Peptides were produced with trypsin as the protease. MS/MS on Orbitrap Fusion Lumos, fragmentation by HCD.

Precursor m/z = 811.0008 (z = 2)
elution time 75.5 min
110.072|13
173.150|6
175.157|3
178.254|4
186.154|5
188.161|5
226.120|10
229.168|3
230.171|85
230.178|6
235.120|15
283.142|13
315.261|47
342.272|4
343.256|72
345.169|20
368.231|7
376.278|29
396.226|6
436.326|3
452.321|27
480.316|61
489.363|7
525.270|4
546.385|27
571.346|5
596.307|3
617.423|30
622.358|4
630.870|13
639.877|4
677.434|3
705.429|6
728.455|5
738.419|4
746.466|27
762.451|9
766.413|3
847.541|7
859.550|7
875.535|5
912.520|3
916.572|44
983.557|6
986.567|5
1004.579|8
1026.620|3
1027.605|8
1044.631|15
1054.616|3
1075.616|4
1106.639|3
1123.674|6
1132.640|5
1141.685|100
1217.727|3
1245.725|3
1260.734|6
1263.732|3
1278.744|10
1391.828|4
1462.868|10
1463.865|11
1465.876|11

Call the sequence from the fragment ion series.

Precursor at m/z 811.0008 and 2+, hence neutral mass 1619.987 Da.

Stepping through the y ions from the C-terminus, beginning from water plus a proton (19.018):
y1 376.278: +357.260 = K(+229.16)
y2 489.363: +113.085 = L/I
y3 546.385: +57.022 = G
y4 617.423: +71.038 = A
y5 746.466: +129.043 = E
y6 859.550: +113.084 = L/I
y7 916.572: +57.022 = G
y8 1044.631: +128.059 = Q
y9 1141.685: +97.054 = P
y10 1278.744: +137.059 = H
Last y -> MH+ (whole peptide): 342.25 = L/I with the terminal +229.16

The b-ion series, read from the N-terminus, with a start of 1.007 (one proton):
b1 343.256: +342.249 = L/I with the terminal +229.16
b2 480.316: +137.060 = H
b4 705.429: +225.113 = maybe P + Q; order not shown
b5 762.451: +57.022 = G
b6 875.535: +113.084 = L/I
b7 1004.579: +129.044 = E
b8 1075.616: +71.037 = A
b9 1132.640: +57.024 = G
b10 1245.725: +113.085 = L/I
Remainder from the last b ion to MH+ minus water: 357.26 = K(+229.16)

The assignment is [TMT6plex]-IHPQGIEAGLK[TMT6plex], and calculation gives its mass as 1619.976 Da. The steps do not tell L from I, so the letters chosen there are not shown by the ladders.

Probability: 0.99
Fragment annotation: 376.278 y1, 489.363 y2, 546.385 y3, 617.423 y4, 746.466 y5, 859.550 y6, 916.572 y7, 1044.631 y8, 1141.685 y9, 571.346 y9++, 1278.744 y10, 639.877 y10++, 343.256 b1, 480.316 b2, 705.429 b4, 762.451 b5, 875.535 b6, 1004.579 b7, 1075.616 b8, 1132.640 b9, 1245.725 b10, 728.455 y5-H2O, 1026.620 y8-H2O, 1027.605 y8-NH3, 1123.674 y9-H2O, 1260.734 y10-H2O, 630.870 y10-H2O++, 986.567 b7-H2O, 315.261 a1, 452.321 a2, 677.434 a4, 847.541 a6, 1217.727 a10, 226.120 int. PQ, 235.120 int. HP, 283.142 int. PQG, 396.226 int. PQGI, 525.270 int. PQGIE, 596.307 int. PQGIEA, 110.072 immonium H, 230.171 intact tag